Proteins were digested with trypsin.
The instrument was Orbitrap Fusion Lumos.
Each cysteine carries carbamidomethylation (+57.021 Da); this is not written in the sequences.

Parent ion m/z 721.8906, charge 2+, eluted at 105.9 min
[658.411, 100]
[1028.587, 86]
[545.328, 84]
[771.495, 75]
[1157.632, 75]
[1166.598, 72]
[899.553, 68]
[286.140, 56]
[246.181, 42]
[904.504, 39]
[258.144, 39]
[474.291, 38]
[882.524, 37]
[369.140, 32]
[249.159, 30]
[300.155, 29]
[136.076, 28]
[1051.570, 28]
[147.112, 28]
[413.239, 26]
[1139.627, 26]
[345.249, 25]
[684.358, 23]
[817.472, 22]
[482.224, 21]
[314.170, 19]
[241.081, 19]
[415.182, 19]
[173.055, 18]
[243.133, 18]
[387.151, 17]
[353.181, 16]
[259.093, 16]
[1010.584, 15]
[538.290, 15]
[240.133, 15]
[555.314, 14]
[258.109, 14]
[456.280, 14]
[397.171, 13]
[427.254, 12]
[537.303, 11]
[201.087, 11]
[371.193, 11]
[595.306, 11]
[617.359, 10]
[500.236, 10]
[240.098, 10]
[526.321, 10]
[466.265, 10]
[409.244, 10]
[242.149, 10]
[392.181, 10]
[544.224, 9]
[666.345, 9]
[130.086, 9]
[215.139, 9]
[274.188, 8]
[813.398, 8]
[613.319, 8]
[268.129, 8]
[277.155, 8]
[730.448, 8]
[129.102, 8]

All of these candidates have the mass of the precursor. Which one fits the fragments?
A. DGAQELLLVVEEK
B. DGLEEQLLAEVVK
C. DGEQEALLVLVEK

B

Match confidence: 0.99
Peaks accounted for:
147.112	y1
246.181	y2
345.249	y3
474.291	y4
545.328	y5
658.411	y6
771.495	y7
899.553	y8
1028.587	y9
1157.632	y10
173.055	b2
286.140	b3
415.182	b4
544.224	b5
129.102	y1-H2O
130.086	y1-NH3
456.280	y4-H2O
882.524	y8-NH3
1010.584	y9-H2O
1139.627	y10-H2O
268.129	b3-H2O
397.171	b4-H2O
258.144	a3
201.087	internal-AE
215.139	internal-LE-CO
240.098	internal-EQ-H2O
241.081	internal-EE-H2O
242.149	internal-QL
243.133	internal-LE
258.109	internal-EQ
259.093	internal-EE
300.155	internal-GLE
314.170	internal-LAE
353.181	internal-EQL-H2O
369.140	internal-EEQ-H2O
371.193	internal-EQL
387.151	internal-EEQ
413.239	internal-LAEV
427.254	internal-LLAE
500.236	internal-LEEQ